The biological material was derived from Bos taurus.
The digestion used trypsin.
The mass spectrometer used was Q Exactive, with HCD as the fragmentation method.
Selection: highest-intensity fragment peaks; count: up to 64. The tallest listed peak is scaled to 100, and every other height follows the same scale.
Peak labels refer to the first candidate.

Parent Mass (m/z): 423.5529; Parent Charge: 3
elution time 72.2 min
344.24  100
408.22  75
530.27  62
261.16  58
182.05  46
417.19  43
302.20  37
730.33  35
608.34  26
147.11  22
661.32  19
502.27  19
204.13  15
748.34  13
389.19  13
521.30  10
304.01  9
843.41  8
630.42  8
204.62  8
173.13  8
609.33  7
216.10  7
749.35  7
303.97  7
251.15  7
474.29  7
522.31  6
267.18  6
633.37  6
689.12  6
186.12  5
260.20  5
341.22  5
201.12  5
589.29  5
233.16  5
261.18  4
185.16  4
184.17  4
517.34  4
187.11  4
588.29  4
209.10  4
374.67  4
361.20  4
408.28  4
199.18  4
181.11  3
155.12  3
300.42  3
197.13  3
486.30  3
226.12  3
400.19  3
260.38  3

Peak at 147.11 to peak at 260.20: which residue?
Delta = 113.09; match: leucine or isoleucine (L/I) (residue mass 113.08).

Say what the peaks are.
147.11 -> y1 +K, 260.20 -> y2 +L, 204.13 -> y3^2+ +F, 521.30 -> y4 +N, 261.16 -> y4^2+, 400.19 -> b3 +VHY, 748.34 -> b6 +NYA, 374.67 -> b6^2+, 730.33 -> b6-H2O

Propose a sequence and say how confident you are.
#1 VHYNYANFLK | 0.90

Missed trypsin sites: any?
No missed cleavages.